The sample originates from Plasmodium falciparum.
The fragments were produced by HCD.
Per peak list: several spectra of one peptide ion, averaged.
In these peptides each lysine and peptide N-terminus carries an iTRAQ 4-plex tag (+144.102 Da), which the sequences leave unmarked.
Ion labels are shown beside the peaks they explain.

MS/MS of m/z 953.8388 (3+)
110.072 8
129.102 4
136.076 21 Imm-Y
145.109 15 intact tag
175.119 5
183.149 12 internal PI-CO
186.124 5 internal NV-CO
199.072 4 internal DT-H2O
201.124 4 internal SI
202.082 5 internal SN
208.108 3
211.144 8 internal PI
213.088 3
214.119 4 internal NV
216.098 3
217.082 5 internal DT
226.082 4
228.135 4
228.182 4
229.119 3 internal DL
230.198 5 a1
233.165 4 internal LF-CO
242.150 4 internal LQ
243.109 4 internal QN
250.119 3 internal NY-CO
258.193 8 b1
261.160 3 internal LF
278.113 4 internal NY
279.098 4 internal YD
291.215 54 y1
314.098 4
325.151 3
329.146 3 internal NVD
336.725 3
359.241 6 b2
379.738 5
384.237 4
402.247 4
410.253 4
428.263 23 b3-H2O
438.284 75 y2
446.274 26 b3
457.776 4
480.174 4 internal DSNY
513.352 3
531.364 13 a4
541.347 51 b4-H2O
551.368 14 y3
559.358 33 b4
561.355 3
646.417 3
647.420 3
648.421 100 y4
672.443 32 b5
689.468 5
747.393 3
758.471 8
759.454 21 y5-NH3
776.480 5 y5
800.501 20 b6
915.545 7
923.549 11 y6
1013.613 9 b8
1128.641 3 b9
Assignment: ITSILQNVDSNYDTDLFQPIFK
Estimated confidence: 99%
Alternatives: none found
Theoretical neutral mass: 2858.4946 Da
Order not fixed by the main ion series: N7-V8, S10-L16